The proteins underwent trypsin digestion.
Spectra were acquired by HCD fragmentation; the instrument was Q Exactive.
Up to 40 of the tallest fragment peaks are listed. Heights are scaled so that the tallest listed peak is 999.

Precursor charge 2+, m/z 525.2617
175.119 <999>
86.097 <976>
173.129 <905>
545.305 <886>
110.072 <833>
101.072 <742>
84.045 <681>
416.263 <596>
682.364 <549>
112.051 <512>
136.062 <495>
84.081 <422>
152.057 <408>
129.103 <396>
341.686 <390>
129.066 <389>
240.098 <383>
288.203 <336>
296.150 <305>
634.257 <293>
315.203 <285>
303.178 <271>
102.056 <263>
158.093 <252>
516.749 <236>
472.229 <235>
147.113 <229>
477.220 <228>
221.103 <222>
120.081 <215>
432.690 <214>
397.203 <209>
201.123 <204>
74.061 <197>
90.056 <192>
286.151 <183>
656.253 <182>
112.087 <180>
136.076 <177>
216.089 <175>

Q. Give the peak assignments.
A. 175.12 (y1); 303.18 (y2); 416.26 (y3); 545.31 (y4); 682.36 (y5); 341.69 (y5++); 240.10 (b2); 634.26 (b5); 158.09 (y1-NH3); 286.15 (y2-NH3); 397.20 (y6-NH3++); 84.05 (a1); 516.75 (precursor-NH3++); 86.10 (L/I immonium); 101.07 (Q immonium); 102.06 (E immonium); 110.07 (H immonium); 112.09 (R-NH3 immonium)

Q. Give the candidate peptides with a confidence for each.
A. (-17.03)-QQQHELQR (99%)

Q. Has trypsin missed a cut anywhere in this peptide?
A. Missed cleavages: none.

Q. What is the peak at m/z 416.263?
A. The ion y3 gives the peak at m/z 416.263; it corresponds to the last 3 residues (LQR), charge 1+.

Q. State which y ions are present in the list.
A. y1, y2, y3, y4 and y5.